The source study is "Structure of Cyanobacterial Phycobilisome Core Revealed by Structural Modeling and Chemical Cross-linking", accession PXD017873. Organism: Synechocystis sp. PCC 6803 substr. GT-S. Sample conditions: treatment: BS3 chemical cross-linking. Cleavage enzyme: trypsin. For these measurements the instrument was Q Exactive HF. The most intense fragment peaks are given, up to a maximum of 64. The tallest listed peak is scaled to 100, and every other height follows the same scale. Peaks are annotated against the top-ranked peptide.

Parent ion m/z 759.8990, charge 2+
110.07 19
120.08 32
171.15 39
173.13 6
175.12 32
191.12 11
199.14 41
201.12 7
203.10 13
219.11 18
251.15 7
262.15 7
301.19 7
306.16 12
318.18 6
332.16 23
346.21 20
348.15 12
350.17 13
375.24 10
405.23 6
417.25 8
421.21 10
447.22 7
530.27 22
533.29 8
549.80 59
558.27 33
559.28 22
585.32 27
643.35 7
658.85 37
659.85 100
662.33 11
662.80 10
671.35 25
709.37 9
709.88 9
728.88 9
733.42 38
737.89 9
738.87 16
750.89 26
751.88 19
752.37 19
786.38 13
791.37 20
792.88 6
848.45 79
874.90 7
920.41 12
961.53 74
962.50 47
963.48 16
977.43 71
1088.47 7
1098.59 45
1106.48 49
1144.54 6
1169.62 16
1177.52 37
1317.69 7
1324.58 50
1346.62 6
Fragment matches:
175.12: y1 +R
262.15: y2 +S
375.24: y3 +L
733.42: y7
848.45: y8 +D
961.53: y9 +L
1098.59: y10 +H
549.80: y10^2
1169.62: y11 +A
585.32: y11^2
658.85: y12^2 +F
709.37: y13^2 +T
203.10: b2 +TT
350.17: b3 +F
421.21: b4 +A
558.27: b5 +H
671.35: b6 +L
786.38: b7 +D
332.16: b3-18
530.27: a5
643.35: a6
750.89: precursor-18^2
173.13: internal TV-28
191.12: internal FA-28
201.12: internal TV
219.11: internal FA
251.15: internal HL
110.07: H immonium
120.08: F immonium
709.88: y13^2 M+1
Candidate: TTFAHLDGTTVLSR
Match probability: 0.99
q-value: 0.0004
Protein's organism: Synechocystis sp.
Observed mass: 1517.783 Da
Residues whose order the peaks leave open: G8-V11